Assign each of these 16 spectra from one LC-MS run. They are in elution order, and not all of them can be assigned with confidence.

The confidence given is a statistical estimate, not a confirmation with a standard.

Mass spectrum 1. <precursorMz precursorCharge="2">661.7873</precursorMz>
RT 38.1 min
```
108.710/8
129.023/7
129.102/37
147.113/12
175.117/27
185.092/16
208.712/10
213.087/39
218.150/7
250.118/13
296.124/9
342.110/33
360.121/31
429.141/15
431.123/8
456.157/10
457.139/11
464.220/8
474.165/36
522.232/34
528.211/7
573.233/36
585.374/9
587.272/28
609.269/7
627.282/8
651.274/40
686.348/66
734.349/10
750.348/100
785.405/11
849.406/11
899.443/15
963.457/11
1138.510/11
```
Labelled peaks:
y1 +R 175.117
y4 +AM(+15.99)E 522.232
y5 +E 651.274
y6 +V 750.348
y7 +V 849.406
y8 +N 963.457
b3 +(+42.01)-EGM 360.121
b4 +N 474.165
b5 +V 573.233
y5-CH4SO 587.272
y6-CH4SO 686.348
b3-H2O 342.110
b4-H2O 456.157
b4-NH3 457.139
Best hit: (+42.01)-EGMNVVEAM(+15.99)ER
Probability: 85%
Molecular formula: C52H87N15O21S2
Bond coverage: 6 of 10
Order not fixed by the main ion series: E1-M3, A8-E10

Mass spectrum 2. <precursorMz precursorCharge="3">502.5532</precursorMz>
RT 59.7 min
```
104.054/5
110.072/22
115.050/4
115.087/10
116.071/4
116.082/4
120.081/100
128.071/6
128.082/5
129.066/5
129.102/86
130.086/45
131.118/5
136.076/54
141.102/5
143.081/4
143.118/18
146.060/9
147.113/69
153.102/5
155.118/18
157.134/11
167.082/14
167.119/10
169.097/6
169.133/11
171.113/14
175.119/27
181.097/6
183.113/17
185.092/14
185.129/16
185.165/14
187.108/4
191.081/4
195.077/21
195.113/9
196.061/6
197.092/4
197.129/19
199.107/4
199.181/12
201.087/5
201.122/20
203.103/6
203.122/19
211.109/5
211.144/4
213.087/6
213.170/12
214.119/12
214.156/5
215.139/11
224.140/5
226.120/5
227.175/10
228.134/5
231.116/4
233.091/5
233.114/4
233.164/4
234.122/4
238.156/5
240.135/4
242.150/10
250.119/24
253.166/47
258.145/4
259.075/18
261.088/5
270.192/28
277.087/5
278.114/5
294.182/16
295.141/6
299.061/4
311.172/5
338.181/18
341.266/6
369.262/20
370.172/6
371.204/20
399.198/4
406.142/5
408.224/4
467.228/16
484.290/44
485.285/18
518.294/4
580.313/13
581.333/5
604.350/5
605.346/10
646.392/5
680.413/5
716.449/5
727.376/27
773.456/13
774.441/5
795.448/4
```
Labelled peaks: nothing assigned
Best hit: unassigned

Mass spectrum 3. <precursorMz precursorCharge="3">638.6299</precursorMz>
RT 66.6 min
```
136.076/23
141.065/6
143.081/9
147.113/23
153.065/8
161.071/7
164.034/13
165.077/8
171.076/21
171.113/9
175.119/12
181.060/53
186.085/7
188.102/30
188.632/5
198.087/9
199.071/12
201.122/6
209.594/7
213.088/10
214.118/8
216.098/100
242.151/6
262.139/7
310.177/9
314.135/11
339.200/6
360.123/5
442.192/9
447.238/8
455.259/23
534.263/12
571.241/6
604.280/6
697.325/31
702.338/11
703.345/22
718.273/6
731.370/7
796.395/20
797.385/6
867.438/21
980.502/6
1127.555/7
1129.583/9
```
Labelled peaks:
y1 +K 147.113
y2 +Y 310.177
y3 +H 447.238
y4 +S 534.263
y5 +Y 697.325
y6 +V 796.395
y7 +A 867.438
y8 +L 980.502
y9 +M(+15.99) 1127.555
b2 +SQ 216.098
b2-H2O 198.087
b2-NH3 199.071
a2 188.102
int. AV 171.113
int. PTD 314.135
int. QPTD 442.192
int. PTDQEM(+15.99) 718.273
imm. Y 136.076
Best hit: SQPTDQEM(+15.99)LAVYSHYK isolated at M+1
Probability: 98%
Molecular formula: C83H125N21O29S
Bond coverage: 10 of 15
Order not fixed by the main ion series: S1-Q2, P3-E7

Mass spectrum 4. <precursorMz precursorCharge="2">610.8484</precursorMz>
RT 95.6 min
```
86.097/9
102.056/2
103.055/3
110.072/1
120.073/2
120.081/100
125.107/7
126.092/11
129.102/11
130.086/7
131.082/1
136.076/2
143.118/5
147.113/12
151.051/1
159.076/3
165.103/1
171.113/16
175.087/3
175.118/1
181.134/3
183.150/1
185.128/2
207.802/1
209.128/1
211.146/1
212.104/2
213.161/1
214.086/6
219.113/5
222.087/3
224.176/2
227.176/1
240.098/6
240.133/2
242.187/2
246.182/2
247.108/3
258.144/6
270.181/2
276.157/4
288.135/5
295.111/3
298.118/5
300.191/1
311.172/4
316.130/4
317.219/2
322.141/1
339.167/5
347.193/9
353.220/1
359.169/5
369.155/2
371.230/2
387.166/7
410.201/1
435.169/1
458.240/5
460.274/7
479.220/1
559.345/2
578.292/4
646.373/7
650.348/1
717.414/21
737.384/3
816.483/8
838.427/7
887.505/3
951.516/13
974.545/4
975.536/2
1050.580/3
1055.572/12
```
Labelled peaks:
y1 +K 147.113
y2 +V 246.182
y3 +A 317.219
y6 +FGE 650.348
y7 +S 737.384
y8 +T 838.427
y9 +L 951.516
y10 +V 1050.580
b1 +(+42.01)-K 171.113
b2 +V 270.181
y1-H2O 129.102
y1-NH3 130.086
y3-NH3 300.191
a1 143.118
a2 242.187
int. VL 213.161
imm. L/I 86.097
imm. E 102.056
imm. F 120.081
Best hit: (+42.01)-KVLTSFGEAVK
Probability: 85%
Molecular formula: C56H93N13O17
Bond coverage: 8 of 10
Order not fixed by the main ion series: F6-E8

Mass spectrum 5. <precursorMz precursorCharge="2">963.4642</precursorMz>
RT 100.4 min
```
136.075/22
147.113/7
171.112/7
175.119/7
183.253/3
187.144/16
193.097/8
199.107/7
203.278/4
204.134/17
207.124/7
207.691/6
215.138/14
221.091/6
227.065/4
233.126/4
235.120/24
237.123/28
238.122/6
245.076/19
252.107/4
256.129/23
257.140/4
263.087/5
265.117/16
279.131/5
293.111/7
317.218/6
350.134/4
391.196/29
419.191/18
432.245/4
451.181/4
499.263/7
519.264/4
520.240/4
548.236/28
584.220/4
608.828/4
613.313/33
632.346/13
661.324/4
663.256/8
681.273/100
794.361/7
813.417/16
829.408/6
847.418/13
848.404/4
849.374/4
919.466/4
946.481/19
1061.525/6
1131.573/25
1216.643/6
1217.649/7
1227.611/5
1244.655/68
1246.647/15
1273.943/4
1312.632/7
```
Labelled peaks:
y2 +ED 263.087
y5 +TGY 584.220
y6 +P 681.273
y7 +L 794.361
y12 1312.632
b2 +TL 215.138
b4 +FH 499.263
b5 +N 613.313
b7 +PH 847.418
b8 +V 946.481
b10 +NA 1131.573
b11 +L 1244.655
y2-H2O 245.076
y6-H2O 663.256
b7-H2O 829.408
b11-NH3 1227.611
a2 187.144
int. PT-CO 171.112
int. GY-CO 193.097
int. PT 199.107
int. PH-CO 207.124
int. GY 221.091
int. PH 235.120
int. HN 252.107
int. PTG 256.129
int. YE-CO 265.117
int. YE 293.111
int. GYE 350.134
int. PTGY 419.191
int. TGYE 451.181
int. PHVNA 519.264
int. PTGYE 548.236
imm. Y 136.075
Best hit: TLFHNPHVNALPTGYED isolated at M+1
Probability: 99%
Molecular formula: C87H125N23O27
Bond coverage: 9 of 16
Order not fixed by the main ion series: T1-L2, F3-H4, P6-H7, N9-A10, T13-Y15, E16-D17

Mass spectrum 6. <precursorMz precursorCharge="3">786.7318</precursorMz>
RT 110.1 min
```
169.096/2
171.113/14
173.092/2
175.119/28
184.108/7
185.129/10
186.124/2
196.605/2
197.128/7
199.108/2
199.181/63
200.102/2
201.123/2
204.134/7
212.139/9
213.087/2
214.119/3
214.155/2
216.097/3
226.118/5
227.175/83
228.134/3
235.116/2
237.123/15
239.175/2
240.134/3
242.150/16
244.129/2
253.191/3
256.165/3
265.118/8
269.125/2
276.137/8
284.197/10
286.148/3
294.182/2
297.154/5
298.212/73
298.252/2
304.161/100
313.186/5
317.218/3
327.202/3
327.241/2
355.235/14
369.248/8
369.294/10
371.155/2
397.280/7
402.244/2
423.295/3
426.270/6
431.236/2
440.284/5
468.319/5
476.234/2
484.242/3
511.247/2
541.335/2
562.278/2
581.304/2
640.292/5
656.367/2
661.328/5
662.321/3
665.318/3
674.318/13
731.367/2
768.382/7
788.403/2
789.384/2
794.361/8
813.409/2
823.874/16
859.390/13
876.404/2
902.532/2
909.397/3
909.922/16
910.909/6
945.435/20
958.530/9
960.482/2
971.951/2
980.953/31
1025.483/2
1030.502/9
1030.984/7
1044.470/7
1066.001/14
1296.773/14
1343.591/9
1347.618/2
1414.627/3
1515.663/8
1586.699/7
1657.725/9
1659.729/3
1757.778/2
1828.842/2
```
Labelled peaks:
y1 +R 175.119
y2 +E 304.161
y5 +VFD 665.318
y6 +E 794.361
y7 +D 909.397
y11 1347.618
y11²⁺ 674.318
y14²⁺ +PSD 823.874
y15²⁺ +A 859.390
y16²⁺ +T 909.922
y17²⁺ +A 945.435
y18²⁺ +A 980.953
y20²⁺ +AV 1066.001
b2 +LL 227.175
b3 +A 298.212
b4 +V 397.280
b5 +A 468.319
y2-H2O 286.148
y18-H2O²⁺ 971.951
a2 199.181
int. AP 169.096
int. AV 171.113
int. AT 173.092
int. LA 185.129
int. AAT-H2O 226.118
int. AVA 242.150
int. AAT 244.129
int. LAV 284.197
int. AVAA 313.186
int. LAVA 355.235
int. APSD 371.155
Best hit: LLAVAATAPSDAPNRDEVFDER isolated at M+1
Probability: 99%
Molecular formula: C101H161N29O36
Bond coverage: 13 of 21
Protein's organism: Taeniopygia guttata
Order not fixed by the main ion series: P9-D11, A12-R15, V18-D20

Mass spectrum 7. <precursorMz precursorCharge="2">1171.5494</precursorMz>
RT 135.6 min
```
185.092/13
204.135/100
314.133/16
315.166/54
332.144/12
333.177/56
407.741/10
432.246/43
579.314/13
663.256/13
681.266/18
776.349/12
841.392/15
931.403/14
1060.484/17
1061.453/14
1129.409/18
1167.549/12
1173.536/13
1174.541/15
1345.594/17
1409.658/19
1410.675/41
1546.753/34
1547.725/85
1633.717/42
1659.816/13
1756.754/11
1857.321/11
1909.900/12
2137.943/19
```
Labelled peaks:
y2 +GK 204.135
y3 +E 333.177
y4 +V 432.246
y5 +F 579.314
y10 1167.549
y12 +EL 1409.658
y13 +H 1546.753
y14 +I 1659.816
b3 +TTE 332.144
b6 +YGE 681.266
b8 +IH 931.403
b10 +EL 1173.536
b14 1633.717
y3-H2O 315.166
b2-H2O 185.092
b3-H2O 314.133
b6-H2O 663.256
b7-H2O 776.349
b18-NH3²⁺ 1060.484
b10 isotope 1174.541
Best hit: TTEYGEIHELTTEEQFVEGK isolated at M+2
Probability: 99%
Molecular formula: C102H154N24O39
Bond coverage: 10 of 19
Order not fixed by the main ion series: T1-E3, Y4-E6, E9-L10, T11-E14, G19-K20

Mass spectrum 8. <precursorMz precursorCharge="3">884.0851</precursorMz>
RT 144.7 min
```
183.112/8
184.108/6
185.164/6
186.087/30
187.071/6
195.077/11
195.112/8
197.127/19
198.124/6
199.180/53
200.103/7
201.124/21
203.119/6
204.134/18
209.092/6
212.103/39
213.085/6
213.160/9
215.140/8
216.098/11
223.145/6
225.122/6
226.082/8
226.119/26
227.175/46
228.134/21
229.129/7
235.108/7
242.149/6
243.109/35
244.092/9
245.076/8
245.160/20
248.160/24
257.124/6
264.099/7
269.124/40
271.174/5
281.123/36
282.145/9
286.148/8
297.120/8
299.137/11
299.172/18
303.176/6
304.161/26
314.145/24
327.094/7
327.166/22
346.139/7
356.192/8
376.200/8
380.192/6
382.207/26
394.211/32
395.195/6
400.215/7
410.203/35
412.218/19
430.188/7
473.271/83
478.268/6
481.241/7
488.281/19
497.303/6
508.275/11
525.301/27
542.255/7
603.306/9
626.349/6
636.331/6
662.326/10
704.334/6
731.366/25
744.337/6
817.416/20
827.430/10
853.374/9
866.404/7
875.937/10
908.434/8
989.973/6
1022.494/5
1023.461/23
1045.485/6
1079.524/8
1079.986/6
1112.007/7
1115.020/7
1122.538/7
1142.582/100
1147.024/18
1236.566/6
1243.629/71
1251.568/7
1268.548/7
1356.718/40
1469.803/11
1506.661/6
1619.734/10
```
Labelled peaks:
y2 +TK 248.160
y4 +PQ 473.271
y5 +Y 636.331
y20²⁺ 1147.024
b3 +IGG 228.134
b4 +Q 356.192
b6 +AD 542.255
b23²⁺ 1251.568
y18-NH3²⁺ 1045.485
y20-CH4SO²⁺ 1115.020
b5-NH3 410.203
Best hit: IGGQADEYGADALERM(+15.99)FATYPQTK isolated at M+2
Probability: 85%
Molecular formula: C115H174N30O40S
Bond coverage: 7 of 23
Order not fixed by the main ion series: I1-G3, A5-D6, E7-T19, P21-Q22

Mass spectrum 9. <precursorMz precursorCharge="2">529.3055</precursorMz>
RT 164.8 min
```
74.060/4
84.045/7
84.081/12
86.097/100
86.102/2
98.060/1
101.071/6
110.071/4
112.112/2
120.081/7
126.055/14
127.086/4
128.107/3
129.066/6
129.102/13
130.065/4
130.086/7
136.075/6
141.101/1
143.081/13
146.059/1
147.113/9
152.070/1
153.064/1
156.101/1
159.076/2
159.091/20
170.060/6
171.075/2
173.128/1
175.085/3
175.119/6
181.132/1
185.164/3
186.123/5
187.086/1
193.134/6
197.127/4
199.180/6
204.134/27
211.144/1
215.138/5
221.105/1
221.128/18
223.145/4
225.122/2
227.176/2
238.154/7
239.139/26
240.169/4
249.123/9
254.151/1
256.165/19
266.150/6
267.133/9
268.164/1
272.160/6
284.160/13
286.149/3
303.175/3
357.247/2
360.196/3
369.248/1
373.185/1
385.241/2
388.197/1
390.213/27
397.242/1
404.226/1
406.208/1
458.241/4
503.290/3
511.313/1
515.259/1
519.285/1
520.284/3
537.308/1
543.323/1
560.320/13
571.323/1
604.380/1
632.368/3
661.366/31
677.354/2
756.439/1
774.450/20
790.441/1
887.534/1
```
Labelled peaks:
y1 +K 147.113
y2 +G 204.134
y3 +W 390.213
y5 +GL 560.320
y6 +T 661.366
y7 +I 774.450
y8 +L 887.534
b1 +(+42.01)-Q 171.075
b2 +L 284.160
b3 +I 397.242
y1-H2O 129.102
y1-NH3 130.086
y2-H2O 186.123
y3-NH3 373.185
y7-H2O 756.439
b2-H2O 266.150
b2-NH3 267.133
b5-H2O 537.308
a1 143.081
a2 256.165
a3 369.248
int. TG 159.076
int. IT-H2O 197.127
int. LI-CO 199.180
int. IT 215.138
int. LI 227.176
int. ITG-H2O 254.151
int. ITG 272.160
int. LITG 385.241
int. TGLW 458.241
imm. T 74.060
imm. Q-NH3 84.045
imm. K-NH3 84.081
imm. L/I 86.097
imm. Q 101.071
imm. W 159.091
Best hit: (+42.01)-QLITGLWGK
Probability: 90%
Molecular formula: C50H80N12O13
Bond coverage: 7 of 8
Order not fixed by the main ion series: G5-L6

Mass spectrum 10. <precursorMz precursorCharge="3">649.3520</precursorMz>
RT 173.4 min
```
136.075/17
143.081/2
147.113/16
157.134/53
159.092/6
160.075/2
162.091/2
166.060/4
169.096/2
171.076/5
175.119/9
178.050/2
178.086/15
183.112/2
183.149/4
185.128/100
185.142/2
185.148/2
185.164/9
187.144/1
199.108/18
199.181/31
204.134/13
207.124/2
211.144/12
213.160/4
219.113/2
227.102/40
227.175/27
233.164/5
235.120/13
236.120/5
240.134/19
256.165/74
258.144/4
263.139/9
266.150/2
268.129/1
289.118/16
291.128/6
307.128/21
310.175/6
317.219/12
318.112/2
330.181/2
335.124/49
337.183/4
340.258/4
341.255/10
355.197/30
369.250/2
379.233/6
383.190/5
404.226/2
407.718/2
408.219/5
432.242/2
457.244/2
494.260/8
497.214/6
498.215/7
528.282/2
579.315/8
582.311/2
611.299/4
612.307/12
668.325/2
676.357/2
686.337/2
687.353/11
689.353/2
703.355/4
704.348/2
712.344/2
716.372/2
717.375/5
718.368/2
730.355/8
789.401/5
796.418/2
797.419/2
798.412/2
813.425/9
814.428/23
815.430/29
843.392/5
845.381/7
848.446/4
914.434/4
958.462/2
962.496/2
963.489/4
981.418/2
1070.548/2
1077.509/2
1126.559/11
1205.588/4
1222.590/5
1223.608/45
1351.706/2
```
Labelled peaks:
y1 +K 147.113
y2 +Y 310.175
y3 +F 457.244
y4 +A 528.282
y5 +W(+15.99) 730.355
y6 +D 845.381
y7 +I 958.462
y9 +PA 1126.559
y10 +P 1223.608
y10²⁺ 612.307
y11 +K 1351.706
y11²⁺ 676.357
y13²⁺ +PE 789.401
b2 +LA 185.128
b3 +A 256.165
b4 +L 369.250
y10-H2O 1205.588
a2 157.134
a4 341.255
int. PPA 266.150
int. PEK 355.197
int. PPAI 379.233
int. PPAID 494.260
imm. Y 136.075
imm. W 159.092
Best hit: LAALPEKPPAIDW(+15.99)AFYK
Probability: 90%
Molecular formula: C95H140N20O24
Bond coverage: 13 of 16
Order not fixed by the main ion series: L1-A2, P5-E6, P9-A10

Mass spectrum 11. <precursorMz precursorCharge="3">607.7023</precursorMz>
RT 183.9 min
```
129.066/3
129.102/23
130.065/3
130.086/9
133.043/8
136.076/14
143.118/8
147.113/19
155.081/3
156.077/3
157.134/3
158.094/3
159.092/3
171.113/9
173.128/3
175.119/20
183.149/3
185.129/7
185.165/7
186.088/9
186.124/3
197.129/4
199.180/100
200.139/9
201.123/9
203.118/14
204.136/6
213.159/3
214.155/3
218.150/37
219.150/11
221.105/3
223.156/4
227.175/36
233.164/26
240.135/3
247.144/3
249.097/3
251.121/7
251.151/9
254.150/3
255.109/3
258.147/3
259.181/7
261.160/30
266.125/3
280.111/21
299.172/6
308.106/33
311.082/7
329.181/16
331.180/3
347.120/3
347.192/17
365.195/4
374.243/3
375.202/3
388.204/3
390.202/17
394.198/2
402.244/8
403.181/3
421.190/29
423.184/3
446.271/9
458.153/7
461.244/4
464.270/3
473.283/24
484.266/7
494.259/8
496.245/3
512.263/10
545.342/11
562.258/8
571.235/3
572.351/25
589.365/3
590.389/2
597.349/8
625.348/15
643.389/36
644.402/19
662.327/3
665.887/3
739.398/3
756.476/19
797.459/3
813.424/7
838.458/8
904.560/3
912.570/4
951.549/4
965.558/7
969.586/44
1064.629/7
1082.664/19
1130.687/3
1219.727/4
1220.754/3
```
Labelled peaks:
y1 +R 175.119
y3 +NI 402.244
y4 +A 473.283
y5 +V 572.351
y6 +A 643.389
y7 +L 756.476
y9 +GV 912.570
y10 +G 969.586
y11 +L 1082.664
y12 +H 1219.727
y15²⁺ +FVQ 797.459
b2 +LI 227.175
b3 +F 374.243
b9 965.558
b10 +V 1064.629
b11²⁺ +L 589.365
y1-NH3 158.094
a2 199.180
int. ANI 299.172
int. VQH 365.195
int. FVQ 375.202
int. FVQH 512.263
Best hit: LIFVQHLGGVLAVANIR isolated at M+1
Probability: 99%
Molecular formula: C85H142N24O20
Bond coverage: 13 of 16
Protein's organism: Taeniopygia guttata
Order not fixed by the main ion series: V4-Q5, N15-I16

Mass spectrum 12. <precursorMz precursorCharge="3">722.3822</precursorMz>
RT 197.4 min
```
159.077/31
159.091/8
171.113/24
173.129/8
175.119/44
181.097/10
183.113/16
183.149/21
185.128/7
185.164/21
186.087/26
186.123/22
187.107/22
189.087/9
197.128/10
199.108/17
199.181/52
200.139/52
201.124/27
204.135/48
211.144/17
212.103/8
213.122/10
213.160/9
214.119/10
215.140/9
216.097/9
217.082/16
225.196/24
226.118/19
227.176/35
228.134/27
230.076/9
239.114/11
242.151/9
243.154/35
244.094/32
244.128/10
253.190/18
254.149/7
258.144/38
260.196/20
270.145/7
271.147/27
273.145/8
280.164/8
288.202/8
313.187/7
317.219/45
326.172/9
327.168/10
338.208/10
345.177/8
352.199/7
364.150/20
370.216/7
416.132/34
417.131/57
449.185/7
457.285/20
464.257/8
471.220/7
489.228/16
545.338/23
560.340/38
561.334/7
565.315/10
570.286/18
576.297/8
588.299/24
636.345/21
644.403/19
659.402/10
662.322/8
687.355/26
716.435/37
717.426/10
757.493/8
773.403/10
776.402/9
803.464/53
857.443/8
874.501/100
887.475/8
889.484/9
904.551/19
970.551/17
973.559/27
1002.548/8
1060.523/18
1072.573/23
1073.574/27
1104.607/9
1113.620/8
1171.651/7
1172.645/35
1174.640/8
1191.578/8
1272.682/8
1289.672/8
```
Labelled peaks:
y2 +GK 204.135
y3 +L 317.219
y6 +GSV 560.340
y7 +V 659.402
y8 +G 716.435
y9 +S 803.464
y10 +A 874.501
y11 +V 973.559
y12 +M 1104.607
y14 +GQ 1289.672
b2 +SA 159.077
b3 +V 258.144
b4 +S 345.177
b6 +SG 489.228
b7 +V 588.299
b12 1060.523
b13 +M 1191.578
y2-H2O 186.123
y2-NH3 187.107
y5-H2O²⁺ 243.154
y14-NH3 1272.682
y14-H2O²⁺ 636.345
b4-H2O 327.168
b6-H2O 471.220
b7-H2O 570.286
b10-H2O 857.443
int. GVG 214.119
int. ASG 216.097
int. SGV-H2O 226.118
int. SGV 244.128
Best hit: SAVSSGVSTVGQMVASGVGSVLGK isolated at M+1
Probability: 99%
Molecular formula: C90H158N26O33S
Bond coverage: 15 of 23
Protein's organism: Taeniopygia guttata
Order not fixed by the main ion series: S1-A2, S5-G6, S8-V10, G11-Q12, G19-V21, G23-K24

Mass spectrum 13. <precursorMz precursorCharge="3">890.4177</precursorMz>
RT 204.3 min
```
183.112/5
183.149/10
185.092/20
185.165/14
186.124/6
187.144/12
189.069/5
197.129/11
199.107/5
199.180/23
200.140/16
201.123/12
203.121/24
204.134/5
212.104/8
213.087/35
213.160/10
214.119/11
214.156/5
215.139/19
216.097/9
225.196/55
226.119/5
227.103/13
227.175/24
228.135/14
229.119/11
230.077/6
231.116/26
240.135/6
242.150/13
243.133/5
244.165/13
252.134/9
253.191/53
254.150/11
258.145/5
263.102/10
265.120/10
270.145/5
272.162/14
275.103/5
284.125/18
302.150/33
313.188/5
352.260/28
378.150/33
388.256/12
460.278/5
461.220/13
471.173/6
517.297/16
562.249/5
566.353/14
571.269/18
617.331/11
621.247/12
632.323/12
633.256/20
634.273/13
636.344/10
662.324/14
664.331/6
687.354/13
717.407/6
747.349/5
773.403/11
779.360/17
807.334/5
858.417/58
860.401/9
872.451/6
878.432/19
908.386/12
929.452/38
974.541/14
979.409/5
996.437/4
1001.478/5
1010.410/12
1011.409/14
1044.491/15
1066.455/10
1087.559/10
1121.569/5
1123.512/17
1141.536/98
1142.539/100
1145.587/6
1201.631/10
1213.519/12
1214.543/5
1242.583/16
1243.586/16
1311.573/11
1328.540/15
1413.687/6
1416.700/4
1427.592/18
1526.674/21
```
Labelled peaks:
y4 388.256
y5 +E 517.297
y6 +D 632.323
y8 +PE 858.417
y9 +A 929.452
y10 +D 1044.491
y11 +P 1141.536
y11²⁺ 571.269
y12 +T 1242.583
b2 +MV 231.116
b3 +M(+15.99) 378.150
b8 1010.410
b9 +L 1123.512
b11 +MG 1311.573
a2 203.121
int. AGI 242.150
int. GLT-H2O 254.150
int. GLT 272.162
int. PDA 284.125
int. LMG 302.150
int. PEDE 471.173
b8 isotope 1011.409
y11 isotope 1142.539
y12 isotope 1243.586
Best hit: MVM(+15.99)PSWFDLMGLTPDAPEDEAGIK isolated at M+3
Probability: 95%
Molecular formula: C118H180N26O38S3
Bond coverage: 13 of 23
Protein's organism: Taeniopygia guttata
Order not fixed by the main ion series: M1-V2, P4-D8, M10-G11, P17-E18, A21-K24

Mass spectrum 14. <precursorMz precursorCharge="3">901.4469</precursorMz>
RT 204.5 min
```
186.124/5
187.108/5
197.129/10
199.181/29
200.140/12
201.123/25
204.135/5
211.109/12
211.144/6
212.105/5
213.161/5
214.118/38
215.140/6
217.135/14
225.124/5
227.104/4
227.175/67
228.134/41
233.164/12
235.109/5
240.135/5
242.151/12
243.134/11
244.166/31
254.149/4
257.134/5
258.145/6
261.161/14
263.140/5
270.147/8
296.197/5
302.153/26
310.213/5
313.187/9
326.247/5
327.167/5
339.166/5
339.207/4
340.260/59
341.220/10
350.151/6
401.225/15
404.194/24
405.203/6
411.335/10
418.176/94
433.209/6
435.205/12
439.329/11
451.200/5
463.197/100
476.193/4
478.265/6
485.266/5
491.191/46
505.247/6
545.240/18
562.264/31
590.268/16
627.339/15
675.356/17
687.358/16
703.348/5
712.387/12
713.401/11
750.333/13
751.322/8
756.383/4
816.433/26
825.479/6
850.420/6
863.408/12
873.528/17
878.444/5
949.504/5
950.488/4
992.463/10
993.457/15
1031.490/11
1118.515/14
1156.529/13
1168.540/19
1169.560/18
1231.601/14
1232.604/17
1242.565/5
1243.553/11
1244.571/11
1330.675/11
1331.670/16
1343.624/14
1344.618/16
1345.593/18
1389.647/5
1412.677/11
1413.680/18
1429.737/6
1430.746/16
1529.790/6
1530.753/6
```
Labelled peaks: nothing assigned
Best hit: no reliable match

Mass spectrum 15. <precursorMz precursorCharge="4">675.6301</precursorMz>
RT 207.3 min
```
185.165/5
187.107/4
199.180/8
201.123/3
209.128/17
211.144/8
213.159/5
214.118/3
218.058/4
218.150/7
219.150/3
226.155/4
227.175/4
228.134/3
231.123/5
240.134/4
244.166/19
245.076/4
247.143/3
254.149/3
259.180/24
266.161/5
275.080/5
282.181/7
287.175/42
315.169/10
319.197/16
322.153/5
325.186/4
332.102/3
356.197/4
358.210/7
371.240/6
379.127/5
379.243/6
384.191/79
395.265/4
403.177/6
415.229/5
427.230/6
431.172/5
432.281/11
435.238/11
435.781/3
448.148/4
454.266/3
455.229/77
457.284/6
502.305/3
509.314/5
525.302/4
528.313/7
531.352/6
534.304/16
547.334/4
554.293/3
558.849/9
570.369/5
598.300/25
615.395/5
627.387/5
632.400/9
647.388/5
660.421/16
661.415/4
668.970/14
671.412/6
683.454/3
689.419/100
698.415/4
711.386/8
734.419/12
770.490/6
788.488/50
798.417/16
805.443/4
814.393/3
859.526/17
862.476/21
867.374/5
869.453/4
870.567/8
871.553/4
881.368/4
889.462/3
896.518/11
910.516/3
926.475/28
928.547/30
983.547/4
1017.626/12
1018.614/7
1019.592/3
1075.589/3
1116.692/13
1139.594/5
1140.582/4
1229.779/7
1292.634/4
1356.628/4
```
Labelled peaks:
y2 +M(+15.99)R 322.153
y3 +L 435.238
y4 +Y 598.300
y5 +L 711.386
y5²⁺ 356.197
y6 +S 798.417
y7 +A 869.453
y8 +G 926.475
y11 +GGV 1139.594
y13 +GC(+57.02) 1356.628
b2 +KH 266.161
b5 +PAL 547.334
b6 +I 660.421
b7²⁺ +P 379.243
b8²⁺ +L 435.781
b9 +F 1017.626
b9²⁺ 509.314
b10 +V 1116.692
b10²⁺ 558.849
b11 +I 1229.779
b11²⁺ 615.395
y3-CH4SO 371.240
y4-CH4SO 534.304
y5-CH4SO 647.388
y6-CH4SO 734.419
y8-CH4SO 862.476
y8-NH3²⁺ 455.229
y11-CH4SO 1075.589
y13-CH4SO 1292.634
int. GGV 214.118
int. VGA 228.134
int. GC(+57.02)G 275.080
int. PAL 282.181
int. GC(+57.02)GG 332.102
int. PLF 358.210
int. PALI 395.265
int. PLFV 457.284
Best hit: KHPALIPLFVIIGC(+57.02)GGVGASLYLM(+15.99)R isolated at M+1
Probability: 99%
Molecular formula: C125H204N32O30S2
Bond coverage: 17 of 24
Protein's organism: Taeniopygia guttata
Order not fixed by the main ion series: K1-H2, P3-L5, G13-C14, G15-V17, M24-R25

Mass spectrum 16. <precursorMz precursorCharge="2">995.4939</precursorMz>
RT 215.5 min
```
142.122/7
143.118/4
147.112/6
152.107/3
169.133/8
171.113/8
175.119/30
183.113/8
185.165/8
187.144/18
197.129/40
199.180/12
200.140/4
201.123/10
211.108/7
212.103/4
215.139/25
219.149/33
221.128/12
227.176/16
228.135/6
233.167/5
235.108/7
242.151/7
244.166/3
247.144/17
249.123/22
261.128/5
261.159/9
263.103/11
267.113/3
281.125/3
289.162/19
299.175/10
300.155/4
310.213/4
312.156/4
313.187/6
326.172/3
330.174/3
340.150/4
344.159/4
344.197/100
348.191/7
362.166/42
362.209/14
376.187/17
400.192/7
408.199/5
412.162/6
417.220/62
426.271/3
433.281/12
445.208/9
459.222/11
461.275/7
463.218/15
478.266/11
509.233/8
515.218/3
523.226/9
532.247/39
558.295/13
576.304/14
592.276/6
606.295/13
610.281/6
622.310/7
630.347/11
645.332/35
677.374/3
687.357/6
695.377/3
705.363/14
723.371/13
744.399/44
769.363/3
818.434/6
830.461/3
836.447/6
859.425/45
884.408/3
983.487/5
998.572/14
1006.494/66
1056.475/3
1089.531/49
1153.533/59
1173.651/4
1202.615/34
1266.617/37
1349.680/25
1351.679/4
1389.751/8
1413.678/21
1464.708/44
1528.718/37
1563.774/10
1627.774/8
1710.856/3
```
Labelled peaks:
y1 +R 175.119
y2 +N 289.162
y3 +Q 417.220
y4 +D 532.247
y5 +L 645.332
y6 +V 744.399
y7 +D 859.425
y8 +F 1006.494
y9 +M(+15.99) 1153.533
y10 +L 1266.617
y11 +F 1413.678
y12 +D 1528.718
y13 +V 1627.774
b2 +LT 215.139
b3 +F 362.209
b4 +V 461.275
b5 +D 576.304
b6 +F 723.371
b7 +L 836.447
b8 +M(+15.99) 983.487
y3-NH3 400.192
y4-NH3 515.218
y9-CH4SO 1089.531
y10-CH4SO 1202.615
y11-CH4SO 1349.680
y12-CH4SO 1464.708
y13-CH4SO 1563.774
y14-CH4SO 1710.856
b2-H2O 197.129
b3-H2O 344.197
b5-H2O 558.295
b6-H2O 705.363
a2 187.144
a4 433.281
a6 695.377
int. FV-CO 219.149
int. TF-CO 221.128
int. DF-CO 235.108
int. FV 247.144
int. TF 249.123
int. LM(+15.99) 261.128
int. FL 261.159
int. DF 263.103
int. TFV 348.191
int. DFL 376.187
int. TFVD 463.218
int. DFLM(+15.99) 523.226
Best hit: LTFVDFLM(+15.99)FDVLDQNR isolated at M+1
Probability: 99%
Molecular formula: C91H137N21O27S
Bond coverage: 14 of 15
Protein's organism: Taeniopygia guttata
Order not fixed by the main ion series: L1-T2

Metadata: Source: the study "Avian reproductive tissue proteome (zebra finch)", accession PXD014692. The biological material was derived from Taeniopygia guttata. Peptides were produced with trypsin as the protease. Precursors were fragmented using HCD; instrument: Q Exactive.